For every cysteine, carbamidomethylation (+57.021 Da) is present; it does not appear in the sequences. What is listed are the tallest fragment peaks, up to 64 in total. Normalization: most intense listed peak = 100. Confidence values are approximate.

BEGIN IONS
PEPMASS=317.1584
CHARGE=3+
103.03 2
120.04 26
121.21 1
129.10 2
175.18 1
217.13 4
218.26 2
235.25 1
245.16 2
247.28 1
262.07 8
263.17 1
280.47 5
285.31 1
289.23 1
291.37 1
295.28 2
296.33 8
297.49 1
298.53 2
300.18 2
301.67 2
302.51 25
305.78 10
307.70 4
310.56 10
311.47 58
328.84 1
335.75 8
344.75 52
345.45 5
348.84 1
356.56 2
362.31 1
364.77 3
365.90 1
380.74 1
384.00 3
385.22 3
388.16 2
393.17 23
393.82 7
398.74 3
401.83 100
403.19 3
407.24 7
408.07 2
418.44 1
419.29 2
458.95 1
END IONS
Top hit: [Acetyl]-ESSDKVSR 80%
Peak annotations: 262.07 is y2; 302.51 is y5(2+); 344.75 is b6(2+); 388.16 is b7(2+); 311.47 is precursor-18(3+)

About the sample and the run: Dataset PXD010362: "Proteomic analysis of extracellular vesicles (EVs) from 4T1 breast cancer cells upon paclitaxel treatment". The material is from Mus musculus. Conditions of this sample: strain: 4T1; material: extracellular vesicles; treatment: vehicle (cremophor); time: 72 h; medium: EV-depleted medium with 5% FBS. Instrument used: LTQ Orbitrap Elite. Low-resolution MS/MS; allow 0.5 m/z on fragment masses.